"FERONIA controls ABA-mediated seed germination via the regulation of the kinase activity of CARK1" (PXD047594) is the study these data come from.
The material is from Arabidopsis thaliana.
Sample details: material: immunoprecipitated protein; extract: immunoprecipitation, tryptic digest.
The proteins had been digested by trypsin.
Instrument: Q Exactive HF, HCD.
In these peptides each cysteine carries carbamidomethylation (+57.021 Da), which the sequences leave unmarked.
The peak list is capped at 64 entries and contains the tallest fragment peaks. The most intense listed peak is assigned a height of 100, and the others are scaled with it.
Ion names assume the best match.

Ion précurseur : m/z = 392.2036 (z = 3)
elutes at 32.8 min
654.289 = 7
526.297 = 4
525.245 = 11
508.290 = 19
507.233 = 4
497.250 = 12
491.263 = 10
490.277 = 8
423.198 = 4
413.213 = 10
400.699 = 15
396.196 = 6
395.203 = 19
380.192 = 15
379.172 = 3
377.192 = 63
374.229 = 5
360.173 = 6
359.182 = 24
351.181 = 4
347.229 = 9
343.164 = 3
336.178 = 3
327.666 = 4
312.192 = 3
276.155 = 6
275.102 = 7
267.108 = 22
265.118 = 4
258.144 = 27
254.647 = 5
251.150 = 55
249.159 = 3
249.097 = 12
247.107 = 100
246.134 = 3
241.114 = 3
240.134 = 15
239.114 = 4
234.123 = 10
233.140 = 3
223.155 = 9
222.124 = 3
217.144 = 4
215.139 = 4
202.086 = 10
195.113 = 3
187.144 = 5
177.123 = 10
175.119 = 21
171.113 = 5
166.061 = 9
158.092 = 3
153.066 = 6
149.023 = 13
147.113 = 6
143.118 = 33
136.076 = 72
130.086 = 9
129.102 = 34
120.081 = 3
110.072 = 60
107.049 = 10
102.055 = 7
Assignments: 102.055 -> imm. E, 110.072 -> imm. H, 129.102 -> y1-H2O, 130.086 -> y1-NH3, 147.113 -> y1, 254.647 -> y4-H2O^2+, 258.144 -> y2-H2O, 276.155 -> y2, 395.203 -> y3-H2O, 396.196 -> y3-NH3, 413.213 -> y3, 508.290 -> y4-H2O, 526.297 -> y4
ID: TTLAMMLHEK
Estimated confidence: 65%
Next best: something else, probability 35%
Measured neutral mass: 1173.589 Da